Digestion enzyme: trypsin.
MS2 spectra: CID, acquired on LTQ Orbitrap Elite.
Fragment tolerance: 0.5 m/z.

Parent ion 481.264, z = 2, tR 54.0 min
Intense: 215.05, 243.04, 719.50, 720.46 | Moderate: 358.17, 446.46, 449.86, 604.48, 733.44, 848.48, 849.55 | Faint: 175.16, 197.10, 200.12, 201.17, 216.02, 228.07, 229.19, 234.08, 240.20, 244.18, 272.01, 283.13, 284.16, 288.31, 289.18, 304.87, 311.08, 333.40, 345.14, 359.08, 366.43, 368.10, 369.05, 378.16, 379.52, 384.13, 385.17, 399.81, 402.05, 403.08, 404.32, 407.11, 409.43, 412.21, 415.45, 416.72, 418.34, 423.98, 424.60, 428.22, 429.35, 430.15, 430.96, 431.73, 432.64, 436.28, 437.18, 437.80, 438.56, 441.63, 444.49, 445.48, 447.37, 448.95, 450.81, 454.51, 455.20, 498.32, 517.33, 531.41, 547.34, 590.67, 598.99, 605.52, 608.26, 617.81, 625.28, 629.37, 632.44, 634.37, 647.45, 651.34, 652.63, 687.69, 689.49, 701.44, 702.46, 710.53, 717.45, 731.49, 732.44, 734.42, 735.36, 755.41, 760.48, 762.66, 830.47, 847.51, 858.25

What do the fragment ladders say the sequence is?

In neutral form, the 2+ precursor at m/z 481.264 has a mass of 960.513 Da.

Take water plus a proton (19.018) as the start and read the y series from the C-terminus:
y? 446.46: +427.44 = a gap that this step does not resolve
y? 547.34: +100.88 = T
y? 604.48: +57.14 = G
y? 719.50: +115.02 = D
y? 848.48: +128.98 = E
Whole peptide (MH+) minus the last y ion: 113.04 = L/I

b ladder as read from the N-terminus, with a proton (1.007) as the base:
b2 243.04: +242.03 = maybe E + L/I, or K/Q + N; order not shown
b3 358.17: +115.13 = D
b? 629.37: +271.20 = maybe D + R; order not shown
MH+ minus water minus the last b ion: 314.14 = maybe K/Q + W; order not shown

Joining the ladders at b 629.37 and y 446.46: 113.30 = L/I

Sequence with mass gaps: LEDGTL[gap 314.14]. Leu and Ile weigh the same, so both are written L.

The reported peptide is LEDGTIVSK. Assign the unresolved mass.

Gap 314.14 -> VSK (314.195)
The peptide's calculated mass is 960.513 Da.

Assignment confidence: 99%
Identified fragments: 446.46 y4 | 547.34 y5 | 604.48 y6 | 719.50 y7 | 848.48 y8 | 243.04 b2 | 358.17 b3 | 629.37 b6 | 701.44 y7-H2O | 830.47 y8-H2O | 498.32 b5-H2O | 710.53 b7-H2O | 215.05 y4-H2O++ or a2 | 359.08 b3 isotope | 447.37 y4 isotope | 605.52 y6 isotope | 720.46 y7 isotope | 849.55 y8 isotope